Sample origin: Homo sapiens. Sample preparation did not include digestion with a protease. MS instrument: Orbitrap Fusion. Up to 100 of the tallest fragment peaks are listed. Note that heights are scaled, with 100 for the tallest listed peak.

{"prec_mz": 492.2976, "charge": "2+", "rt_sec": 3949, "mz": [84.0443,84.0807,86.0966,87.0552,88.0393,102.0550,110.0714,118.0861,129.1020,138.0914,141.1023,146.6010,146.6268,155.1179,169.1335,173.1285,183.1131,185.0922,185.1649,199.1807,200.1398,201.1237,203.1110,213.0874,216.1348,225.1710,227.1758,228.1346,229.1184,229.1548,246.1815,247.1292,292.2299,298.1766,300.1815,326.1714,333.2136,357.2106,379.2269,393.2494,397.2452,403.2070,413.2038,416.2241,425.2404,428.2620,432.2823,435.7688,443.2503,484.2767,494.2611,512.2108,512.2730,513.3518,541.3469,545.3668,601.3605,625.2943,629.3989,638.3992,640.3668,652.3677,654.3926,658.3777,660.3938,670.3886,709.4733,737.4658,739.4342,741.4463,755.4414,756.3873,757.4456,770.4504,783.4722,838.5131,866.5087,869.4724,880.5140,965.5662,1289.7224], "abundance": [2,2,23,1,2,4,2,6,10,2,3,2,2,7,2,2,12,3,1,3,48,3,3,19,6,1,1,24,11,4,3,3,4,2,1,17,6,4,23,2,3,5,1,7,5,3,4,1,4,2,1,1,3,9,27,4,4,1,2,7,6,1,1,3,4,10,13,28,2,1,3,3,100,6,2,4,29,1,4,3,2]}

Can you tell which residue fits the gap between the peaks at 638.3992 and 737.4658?
The peaks are 99.0666 apart, matching valine (V) with residue mass 99.0684.

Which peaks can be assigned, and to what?
E-H2O immonium 84.0443
L/I immonium 86.0966
E immonium 102.0550
y1 118.0861
y2-H2O 229.1184
y2 247.1292
int. SLP 298.1766
int. PVE 326.1714
int. SLPV 397.2452
y4-H2O 425.2404
b4 428.2620
y4 443.2503
a5 513.3518
b5 541.3469
b6 638.3992
a7 709.4733
b7 737.4658
a8 838.5131
b8 866.5087

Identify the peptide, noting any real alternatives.
RIASLPVEV
How sure: almost certain
Competing matches: none found
Another precursor seems to contribute: NLPDIVSKV/2 at m/z 492.79, with b2 228.1346, y2 246.1815, y3 333.2136, y4 432.2823, y5 545.3668, b6 652.3677, y6 660.3938, y7 757.4456